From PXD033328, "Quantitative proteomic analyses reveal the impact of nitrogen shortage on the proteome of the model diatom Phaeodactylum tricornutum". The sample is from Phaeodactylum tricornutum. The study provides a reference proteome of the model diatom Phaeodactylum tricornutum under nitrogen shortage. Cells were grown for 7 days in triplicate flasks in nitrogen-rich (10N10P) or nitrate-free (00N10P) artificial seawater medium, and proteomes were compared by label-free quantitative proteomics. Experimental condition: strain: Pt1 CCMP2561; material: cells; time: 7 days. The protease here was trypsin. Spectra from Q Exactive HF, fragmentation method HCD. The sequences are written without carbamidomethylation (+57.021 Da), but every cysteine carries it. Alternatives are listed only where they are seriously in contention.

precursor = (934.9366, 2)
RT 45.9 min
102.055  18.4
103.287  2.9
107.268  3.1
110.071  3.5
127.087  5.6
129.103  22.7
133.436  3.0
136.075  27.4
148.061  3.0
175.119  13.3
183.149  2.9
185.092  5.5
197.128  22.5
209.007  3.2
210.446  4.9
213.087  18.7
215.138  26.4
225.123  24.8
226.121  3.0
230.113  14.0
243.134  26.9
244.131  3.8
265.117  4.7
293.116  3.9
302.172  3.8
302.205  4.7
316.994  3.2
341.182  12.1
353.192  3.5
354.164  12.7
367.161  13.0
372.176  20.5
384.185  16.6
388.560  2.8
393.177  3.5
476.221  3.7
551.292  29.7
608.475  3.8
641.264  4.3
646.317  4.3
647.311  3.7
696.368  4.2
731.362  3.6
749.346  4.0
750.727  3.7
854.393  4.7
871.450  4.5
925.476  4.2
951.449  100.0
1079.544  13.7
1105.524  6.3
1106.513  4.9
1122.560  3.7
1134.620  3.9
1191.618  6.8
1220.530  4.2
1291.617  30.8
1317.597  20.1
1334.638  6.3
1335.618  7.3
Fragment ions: y1 = 175.119, y4 = 551.292, y7 = 854.393, y8 = 951.449, y8^2 = 476.221, y9 = 1122.560, y11 = 1334.638, y12^2 = 749.346, b2 = 243.134, b3 = 372.176, y9-NH3 = 1105.524, y10-NH3 = 1220.530, y11-NH3 = 1317.597, b2-H2O = 225.123, b3-H2O = 354.164, a1 = 102.055, a2 = 215.138, int(PS) = 185.092, int(PD) = 213.087, int(PDK(carb)) = 384.185, Y immonium = 136.075
First choice: ELEYPDK(carb)PSTDYNVR 0.50